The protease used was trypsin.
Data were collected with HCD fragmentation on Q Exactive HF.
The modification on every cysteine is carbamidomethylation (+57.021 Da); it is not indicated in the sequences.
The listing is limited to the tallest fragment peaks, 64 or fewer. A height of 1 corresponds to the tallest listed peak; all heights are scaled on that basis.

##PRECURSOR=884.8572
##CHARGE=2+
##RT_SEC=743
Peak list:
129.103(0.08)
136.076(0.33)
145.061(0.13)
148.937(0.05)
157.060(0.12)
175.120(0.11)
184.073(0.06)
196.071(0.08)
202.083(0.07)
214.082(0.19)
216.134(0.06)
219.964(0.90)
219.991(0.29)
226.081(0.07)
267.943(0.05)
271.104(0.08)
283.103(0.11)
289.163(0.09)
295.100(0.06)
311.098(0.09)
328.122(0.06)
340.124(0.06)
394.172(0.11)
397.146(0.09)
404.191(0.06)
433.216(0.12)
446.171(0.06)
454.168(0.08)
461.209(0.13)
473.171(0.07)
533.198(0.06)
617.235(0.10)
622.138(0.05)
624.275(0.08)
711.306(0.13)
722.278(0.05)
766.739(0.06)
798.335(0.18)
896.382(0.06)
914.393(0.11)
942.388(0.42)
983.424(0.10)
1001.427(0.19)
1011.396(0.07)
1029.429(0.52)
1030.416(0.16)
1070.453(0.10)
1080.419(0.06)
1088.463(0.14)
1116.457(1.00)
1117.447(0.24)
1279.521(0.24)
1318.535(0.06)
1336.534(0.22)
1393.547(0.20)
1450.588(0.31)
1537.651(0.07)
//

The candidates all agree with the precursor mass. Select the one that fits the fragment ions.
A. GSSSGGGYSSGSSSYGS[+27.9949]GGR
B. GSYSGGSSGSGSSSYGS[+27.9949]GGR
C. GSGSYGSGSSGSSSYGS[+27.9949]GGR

Candidate A, GSSSGGGYSSGSSSYGS[+27.9949]GGR. Matched b and y ions by option: 15 for A, 10 for B and 12 for C.

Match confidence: 0.90
Peak labels: immonium Y at 136.076; b2+ at 145.061; y1+ at 175.120; int SGG-H2O at 184.073; int SGG at 202.083; b3-H2O+ at 214.082; y3+ at 289.163; y4+ at 404.191; y5+ at 461.209; y6+ at 624.275; y7+ at 711.306; b9-H2O+ at 722.278; y8+ at 798.335; y10+ at 942.388; y11+ at 1029.429; y12+ at 1116.457; y13+ at 1279.521; y14-H2O+ at 1318.535; y14+ at 1336.534; y15+ at 1393.547; y16+ at 1450.588